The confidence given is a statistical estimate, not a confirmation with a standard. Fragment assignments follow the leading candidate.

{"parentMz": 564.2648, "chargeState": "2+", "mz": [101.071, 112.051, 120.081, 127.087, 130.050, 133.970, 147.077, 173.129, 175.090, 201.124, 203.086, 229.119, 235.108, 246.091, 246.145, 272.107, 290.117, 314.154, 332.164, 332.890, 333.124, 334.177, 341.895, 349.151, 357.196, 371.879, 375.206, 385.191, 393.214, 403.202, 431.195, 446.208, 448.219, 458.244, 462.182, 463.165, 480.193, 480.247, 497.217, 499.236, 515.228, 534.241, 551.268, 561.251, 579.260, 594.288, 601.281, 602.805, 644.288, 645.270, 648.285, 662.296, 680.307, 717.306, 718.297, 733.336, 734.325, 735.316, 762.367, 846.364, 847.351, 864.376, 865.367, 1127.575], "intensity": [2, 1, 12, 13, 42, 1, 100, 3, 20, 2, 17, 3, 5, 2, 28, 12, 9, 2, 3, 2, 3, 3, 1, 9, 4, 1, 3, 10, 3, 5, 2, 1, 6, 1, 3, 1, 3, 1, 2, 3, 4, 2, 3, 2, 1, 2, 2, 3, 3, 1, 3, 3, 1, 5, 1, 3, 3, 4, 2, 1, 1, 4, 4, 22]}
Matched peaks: Q immonium = 101.071 | F immonium = 120.081 | y1-NH3 = 130.050 | y1 = 147.077 | int SI-CO = 173.129 | a2 = 175.090 | int SI = 201.124 | b2 = 203.086 | y2-NH3 = 229.119 | int SF = 235.108 | int MN = 246.091 | y2 = 246.145 | b3-H2O = 272.107 | b3 = 290.117 | int MSI-H2O = 314.154 | int MSI = 332.164 | int MNS = 333.124 | int SFV = 334.177 | int NSF = 349.151 | y3-H2O = 375.206 | b4-H2O = 385.191 | y3 = 393.214 | b4 = 403.202 | int SIMN = 446.208 | int NSFV = 448.219 | int MNSF = 480.193 | y4 = 480.247 | b5 = 534.241 | y5 = 594.288 | b6 = 648.285 | b7-H2O = 717.306 | b7-NH3 = 718.297 | b7 = 735.316 | b8-H2O = 864.376 | b8-NH3 = 865.367
Candidate: AMSIMNSFVQ, probability 99%
Mods: none
Monoisotopic mass: 1126.5151 Da
Error: -0.0 ppm
Cleavages seen: 8 of 9
Neutral mass: 1126.515 Da
Cleavage: one end was not made by the enzyme

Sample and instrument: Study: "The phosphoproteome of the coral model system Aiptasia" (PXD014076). In terms of species, the sample is from Exaiptasia diaphana. Recorded for this sample: material: whole anemones; extract: TiO2 phosphopeptide enrichment after high pH fractionation. The digestion used trypsin. Fragment m/z values are singly charged equivalents where a charge could be assigned, and as recorded otherwise.